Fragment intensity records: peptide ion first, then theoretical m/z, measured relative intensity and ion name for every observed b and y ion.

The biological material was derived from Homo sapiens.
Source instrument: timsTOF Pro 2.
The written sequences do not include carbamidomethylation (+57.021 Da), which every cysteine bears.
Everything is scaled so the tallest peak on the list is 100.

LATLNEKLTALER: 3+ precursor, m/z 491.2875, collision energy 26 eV
286.176	76	b3
304.162	27	y2
351.711	13	y6++
415.758	86	y7++
417.246	60	y3
480.280	79	y8++
488.283	62	y4
537.301	73	y9++
589.330	81	y5
593.843	14	y10++
644.367	100	y11++
679.886	88	y12++
702.414	78	y6
770.441	38	b7
830.509	67	y7
959.552	42	y8
1055.609	40	b10
1073.595	35	y9

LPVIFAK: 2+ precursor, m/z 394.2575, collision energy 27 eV
218.150	87	y2
310.213	47	b3
365.218	100	y3
478.302	59	y4
577.371	39	y5
674.424	26	y6

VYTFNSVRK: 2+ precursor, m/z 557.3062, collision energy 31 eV
303.214	16	y2
402.282	84	y3
511.255	63	b4
603.357	32	y5
750.426	17	y6
851.473	100	y7

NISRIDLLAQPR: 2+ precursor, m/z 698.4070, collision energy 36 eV
471.267	100	y4
697.436	54	y6
699.378	77	b6
812.462	18	y7
925.547	18	y8
996.584	81	b9
1124.642	39	b10
1221.695	60	b11

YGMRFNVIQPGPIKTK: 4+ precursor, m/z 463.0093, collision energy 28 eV
245.173	63	y4++
370.737	71	y7++
376.255	68	y3
586.392	55	y5
643.414	29	y6
740.466	29	y7
769.345	100	b6
868.413	26	b7
981.497	79	b8
981.609	58	y9

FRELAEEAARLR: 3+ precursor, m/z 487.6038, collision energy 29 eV
358.214	100	y6++
422.735	44	y7++
514.796	39	y9++
546.303	52	b4
579.317	58	y10++
617.341	83	b5
643.846	94	b11++
746.383	17	b6
844.464	41	y7
875.426	39	b7
1028.585	61	y9

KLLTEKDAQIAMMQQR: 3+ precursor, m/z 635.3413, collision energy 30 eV
303.178	18	y2
347.162	40	y5++
431.236	82	y3
514.293	21	b9++
562.277	37	y4
585.361	54	b5
606.353	23	b11++
693.317	100	y5
713.456	40	b6
724.853	67	y12++
764.354	86	y6
877.438	39	y7
888.461	47	y15++

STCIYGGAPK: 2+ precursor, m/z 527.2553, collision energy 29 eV
244.166	12	y2
315.203	28	y3
349.118	12	b3
372.224	13	y4
429.246	22	y5
462.202	24	b4
592.309	100	y6
705.393	37	y7
865.424	39	y8

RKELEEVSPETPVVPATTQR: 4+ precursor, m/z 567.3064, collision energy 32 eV
337.185	35	y6++
404.225	42	y3
486.261	83	b8++
505.273	17	y4
534.788	35	b9++
576.310	68	y5
599.309	17	b10++
656.373	63	b5
673.363	88	y6
772.431	18	y7
785.415	17	b6
871.500	73	y8
884.484	100	b7
971.516	18	b8

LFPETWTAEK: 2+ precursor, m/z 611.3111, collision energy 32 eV
261.160	39	b2
347.193	47	y3
448.240	16	y4
588.303	22	b5
634.320	62	y5
735.367	34	y6
864.410	42	y7
961.463	100	y8

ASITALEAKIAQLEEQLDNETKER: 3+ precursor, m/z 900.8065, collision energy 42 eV
272.160	31	b3
304.162	41	y2
373.208	51	b4
388.698	12	y6++
432.257	14	y3
444.245	46	b5
446.212	16	y7++
533.304	26	y4
557.329	100	b6
566.783	42	y9++
599.346	57	b12++
631.305	70	y10++
662.347	47	y5
686.372	52	b7
776.390	56	y6
851.916	14	y14++
891.417	60	y7
908.458	43	y15++
972.505	41	y16++
1004.501	33	y8
1069.625	47	b11
1072.545	57	y18++
1084.558	53	b20++
1129.087	75	y19++
1132.559	14	y9
1164.606	44	y20++
1215.130	53	y21++
1261.602	15	y10
1310.768	26	b13
1390.645	12	y11
1503.729	41	y12

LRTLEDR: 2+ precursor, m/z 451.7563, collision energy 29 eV
270.192	14	b2
290.146	26	y2
371.240	8	b3
419.188	4	y3
484.324	22	b4
532.273	57	y4
613.367	16	b5
633.320	100	y5
728.394	17	b6

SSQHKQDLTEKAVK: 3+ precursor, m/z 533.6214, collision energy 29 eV
246.181	51	y2
317.218	54	y3
348.675	52	b6++
406.188	85	b7++
440.189	52	b4
445.313	38	y4
462.730	57	b8++
513.254	100	b9++
516.290	22	y9++
568.284	46	b5
574.356	26	y5
648.867	54	y11++
675.404	35	y6
811.369	26	b7
1154.544	15	b10